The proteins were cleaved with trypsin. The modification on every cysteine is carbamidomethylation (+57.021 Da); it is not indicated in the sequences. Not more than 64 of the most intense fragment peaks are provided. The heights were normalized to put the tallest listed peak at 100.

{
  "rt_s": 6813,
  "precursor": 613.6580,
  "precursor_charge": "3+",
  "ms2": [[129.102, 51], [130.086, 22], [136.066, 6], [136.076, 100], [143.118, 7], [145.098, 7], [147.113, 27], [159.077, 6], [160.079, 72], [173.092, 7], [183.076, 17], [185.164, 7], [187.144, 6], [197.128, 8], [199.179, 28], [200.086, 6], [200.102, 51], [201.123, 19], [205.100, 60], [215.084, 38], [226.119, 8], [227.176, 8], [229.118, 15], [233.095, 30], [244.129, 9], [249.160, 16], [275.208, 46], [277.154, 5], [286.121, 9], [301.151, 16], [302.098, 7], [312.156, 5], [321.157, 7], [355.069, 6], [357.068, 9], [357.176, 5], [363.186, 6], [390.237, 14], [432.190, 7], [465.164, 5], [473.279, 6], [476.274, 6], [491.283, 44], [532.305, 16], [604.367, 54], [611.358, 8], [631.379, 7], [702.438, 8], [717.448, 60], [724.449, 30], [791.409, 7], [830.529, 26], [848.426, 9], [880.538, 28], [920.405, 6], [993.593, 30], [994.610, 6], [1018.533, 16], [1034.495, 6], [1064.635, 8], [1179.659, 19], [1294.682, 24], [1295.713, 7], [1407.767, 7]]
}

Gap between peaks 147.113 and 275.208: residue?
The interval measures 128.095 and matches lysine (K), residue mass 128.095.

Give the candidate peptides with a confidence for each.
MTAQLDN[Deamidated]AYILLTDKK (99%)

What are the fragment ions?
129.102 y(1)-H2O, 130.086 y(1)-NH3, 136.076 imm(Y), 145.098 internal TA-CO, 147.113 y(1), 173.092 internal TA, 199.179 internal IL-CO, 200.102 internal AQ, 201.123 internal LD-CO, 205.100 a(2), 215.084 b(2)-H2O, 227.176 internal IL, 229.118 internal LD, 233.095 b(2), 244.129 internal DK, 249.160 internal YI-CO, 275.208 y(2), 277.154 internal YI, 286.121 b(3)-H2O, 301.151 internal TAQ, 302.098 internal DN[Deamidated]A, 357.176 internal QLD, 390.237 y(3), 432.190 b(4), 465.164 internal DN[Deamidated]AY, 491.283 y(4), 604.367 y(5), 717.448 y(6), 830.529 y(7), 993.593 y(8), 1064.635 y(9), 1179.659 y(10), 1294.682 y(11), 1407.767 y(12)

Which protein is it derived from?
Chaperonin GroEL (groEL, P42383, Helicobacter pylori), residues 210 to 225.

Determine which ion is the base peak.
The peak at m/z 136.076 is the ion imm(Y), which here means the immonium ion of tyrosine.

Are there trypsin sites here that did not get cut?
Yes; the enzyme missed 1, after K15.

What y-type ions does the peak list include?
y1, y2, y3, y4, y5, y6, y7, y8, y9, y10, y11 and y12.